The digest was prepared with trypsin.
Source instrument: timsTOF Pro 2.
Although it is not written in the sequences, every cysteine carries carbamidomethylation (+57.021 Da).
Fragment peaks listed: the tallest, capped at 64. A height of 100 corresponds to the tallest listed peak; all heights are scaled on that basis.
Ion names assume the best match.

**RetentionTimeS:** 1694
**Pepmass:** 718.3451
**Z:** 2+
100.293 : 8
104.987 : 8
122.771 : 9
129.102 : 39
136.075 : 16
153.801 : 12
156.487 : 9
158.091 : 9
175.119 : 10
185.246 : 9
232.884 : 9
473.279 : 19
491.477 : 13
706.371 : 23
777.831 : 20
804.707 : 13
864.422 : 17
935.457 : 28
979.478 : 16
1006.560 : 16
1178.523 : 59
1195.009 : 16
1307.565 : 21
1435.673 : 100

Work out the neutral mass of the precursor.
1434.676 Da, calculated as (m/z − 1.00728) × 2.

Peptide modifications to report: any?
No, none.

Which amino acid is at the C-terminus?
R, arginine.

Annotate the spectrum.
- 1435.673: p
- 1178.523: y10
- 935.457: y8
- 1307.565: y11
- 473.279: y4
- 864.422: y7
- 175.119: y1
- 158.091: y1-NH3

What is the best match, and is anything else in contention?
{"KEDQAEFDNLAR": 0.99}

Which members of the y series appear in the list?
y1, y4, y7, y8, y10 and y11.

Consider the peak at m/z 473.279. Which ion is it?
The signal at m/z 473.279 corresponds to y4, namely the last 4 residues (NLAR), charge 1+.

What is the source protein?
60S ribosomal protein L7a (GSPATT00010079001, A0CSP0), residues 283 to 294; it is shared, with other genes numbering 9.